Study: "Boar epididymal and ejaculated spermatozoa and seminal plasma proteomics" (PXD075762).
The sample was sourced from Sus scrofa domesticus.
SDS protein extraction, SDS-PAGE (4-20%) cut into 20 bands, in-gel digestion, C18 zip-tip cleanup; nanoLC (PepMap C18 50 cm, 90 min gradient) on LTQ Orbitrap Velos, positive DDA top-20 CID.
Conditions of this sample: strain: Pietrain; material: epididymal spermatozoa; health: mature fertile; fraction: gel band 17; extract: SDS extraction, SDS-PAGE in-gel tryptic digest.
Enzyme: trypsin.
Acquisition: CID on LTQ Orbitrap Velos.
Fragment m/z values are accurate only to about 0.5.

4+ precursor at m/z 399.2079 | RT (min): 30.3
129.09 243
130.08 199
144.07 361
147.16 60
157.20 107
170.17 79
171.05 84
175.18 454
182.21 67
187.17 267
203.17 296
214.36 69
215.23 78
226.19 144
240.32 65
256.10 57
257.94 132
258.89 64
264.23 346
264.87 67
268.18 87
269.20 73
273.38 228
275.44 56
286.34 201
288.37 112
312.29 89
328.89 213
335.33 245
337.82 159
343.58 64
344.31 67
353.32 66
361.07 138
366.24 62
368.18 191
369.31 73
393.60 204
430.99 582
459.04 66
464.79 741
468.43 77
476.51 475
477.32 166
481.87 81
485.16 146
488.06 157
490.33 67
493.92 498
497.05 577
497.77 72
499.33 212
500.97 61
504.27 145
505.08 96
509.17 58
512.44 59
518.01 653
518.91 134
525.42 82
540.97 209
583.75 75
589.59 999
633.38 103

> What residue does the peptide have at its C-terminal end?
Arginine, written R.

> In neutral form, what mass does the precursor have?
1592.802 Da, calculated as (m/z − 1.00728) × 4.

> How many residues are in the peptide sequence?
13 residues.

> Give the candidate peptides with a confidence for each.
DSTIPKYDEEKLR (prob. 0.99)

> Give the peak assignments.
{"y_1": 175.18, "y_2": 288.37, "y_4++": 273.38, "y_5++": 337.82, "y_6+++": 264.23, "y_7++": 476.51, "y_8++": 540.97, "y_8+++": 361.07, "y_10+++": 430.99, "y_11+++": 464.79, "y_12+++": 493.92, "b_2": 203.17, "b_9++": 525.42, "y_1-H2O": 157.20, "y_9++ or b_10++": 589.59}